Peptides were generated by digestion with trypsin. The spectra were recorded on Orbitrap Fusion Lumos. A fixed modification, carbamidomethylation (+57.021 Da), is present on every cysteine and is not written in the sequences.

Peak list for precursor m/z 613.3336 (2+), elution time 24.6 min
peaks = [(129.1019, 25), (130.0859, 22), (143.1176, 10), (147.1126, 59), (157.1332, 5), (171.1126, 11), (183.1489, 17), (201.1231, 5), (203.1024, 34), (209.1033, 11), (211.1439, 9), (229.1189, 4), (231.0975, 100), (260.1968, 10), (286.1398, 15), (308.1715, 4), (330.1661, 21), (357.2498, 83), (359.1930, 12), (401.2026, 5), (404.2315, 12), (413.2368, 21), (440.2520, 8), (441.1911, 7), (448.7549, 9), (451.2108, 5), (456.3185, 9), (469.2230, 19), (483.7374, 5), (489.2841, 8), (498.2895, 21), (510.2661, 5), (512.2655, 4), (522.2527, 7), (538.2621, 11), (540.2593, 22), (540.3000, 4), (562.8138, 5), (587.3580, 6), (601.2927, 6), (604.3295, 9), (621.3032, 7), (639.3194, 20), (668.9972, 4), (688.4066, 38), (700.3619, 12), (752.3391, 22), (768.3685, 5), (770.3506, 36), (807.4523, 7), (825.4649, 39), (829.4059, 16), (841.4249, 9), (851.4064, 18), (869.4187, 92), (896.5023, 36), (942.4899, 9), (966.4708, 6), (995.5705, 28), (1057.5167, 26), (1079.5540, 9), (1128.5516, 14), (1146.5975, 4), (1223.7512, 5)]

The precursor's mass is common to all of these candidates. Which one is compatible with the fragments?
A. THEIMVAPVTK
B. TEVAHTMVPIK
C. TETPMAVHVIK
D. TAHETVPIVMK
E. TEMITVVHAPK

Which one? B, TEVAHTMVPIK. Matched b and y ions by option: 3 for A, 22 for B, 9 for C, 5 for D and 6 for E.

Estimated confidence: confident, 99%
Annotation:
| m/z | ion |
|---|---|
| 231.0975 | b2 |
| 869.4187 | b8 |
| 357.2498 | y3 |
| 147.1126 | y1 |
| 825.4649 | y7 |
| 688.4066 | y6 |
| 770.3506 | b7 |
| 896.5023 | y8 |
| 203.1024 | a2 |
| 995.5705 | y9 |
| 129.1019 | y1-H2O |
| 752.3391 | b7-H2O |
| 130.0859 | y1-NH3 |
| 413.2368 | y7 2+ |
| 498.2895 | y9 2+ |
| 330.1661 | b3 |
| 469.2230 | HTMV internal |
| 851.4064 | b8-H2O |
| 183.1489 | PI-CO internal |
| 404.2315 | y7-H2O 2+ |
| 538.2621 | b5 |
| 209.1033 | AH internal |
| 260.1968 | y2 |
| 1079.5540 | b10 |
| 456.3185 | y4 |
| 841.4249 | a8 |
| 604.3295 | prec-H2O 2+ |
| 211.1439 | PI internal |
| 448.7549 | y8 2+ |
| 489.2841 | y9-H2O 2+ |
| 441.1911 | AHTM internal |
| 621.3032 | b6-H2O |
| 807.4523 | y7-H2O |
| 966.4708 | b9 |
| 587.3580 | y5 |
| 483.7374 | b9 2+ |
| 401.2026 | b4 |
| 201.1231 | EV-CO internal |
| 562.8138 | y10 2+ |
| 510.2661 | a5 |
| 229.1189 | EV internal |
| 308.1715 | VAH internal |
Looks chimeric with: VADLEVNQPDK, 2+, precursor 614.31. Ions: b2 171.1126, b3 286.1398, y3 359.1930, y5 601.2927, y6 700.3619, y7 829.4059, y8 942.4899, y9 1057.5167, y10 1128.5516